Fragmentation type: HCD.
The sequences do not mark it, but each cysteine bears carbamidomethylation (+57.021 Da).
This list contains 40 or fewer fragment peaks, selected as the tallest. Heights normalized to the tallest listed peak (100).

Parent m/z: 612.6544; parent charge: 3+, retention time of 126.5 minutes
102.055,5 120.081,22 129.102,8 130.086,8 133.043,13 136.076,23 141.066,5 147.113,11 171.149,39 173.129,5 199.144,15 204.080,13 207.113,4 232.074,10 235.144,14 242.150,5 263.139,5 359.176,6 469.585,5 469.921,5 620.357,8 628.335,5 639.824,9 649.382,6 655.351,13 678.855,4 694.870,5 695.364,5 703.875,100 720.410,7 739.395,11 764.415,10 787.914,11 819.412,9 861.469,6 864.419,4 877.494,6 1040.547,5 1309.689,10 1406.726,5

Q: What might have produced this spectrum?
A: VVCAPPTAYIDFARQK
Confidence: 99%

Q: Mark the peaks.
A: 147.11 y1, 649.38 y5, 764.42 y6, 877.49 y7, 1040.55 y8, 1309.69 y11, 655.35 y11(2+), 703.88 y12(2+), 739.40 y13(2+), 819.41 y14(2+), 199.14 b2, 359.18 b3, 129.10 y1-18, 130.09 y1-17, 694.87 y12-18(2+), 695.36 y12-17(2+), 171.15 a2, 204.08 internal-CA-28, 232.07 internal-CA, 120.08 F immonium, 133.04 C(cam) immonium, 136.08 Y immonium

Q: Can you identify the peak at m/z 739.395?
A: The ion y13(2+) accounts for m/z 739.395: the last 13 residues (APPTAYIDFARQK), charge 2+.

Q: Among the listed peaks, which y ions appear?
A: y1, y5, y6, y7, y8, y11, y12, y13 and y14.

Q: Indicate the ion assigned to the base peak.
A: m/z 703.875 is identified as y12(2+), representing the last 12 residues (PPTAYIDFARQK), charge 2+.

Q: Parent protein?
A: Triosephosphate isomerase (TPI1, P60174), residues 40 to 55.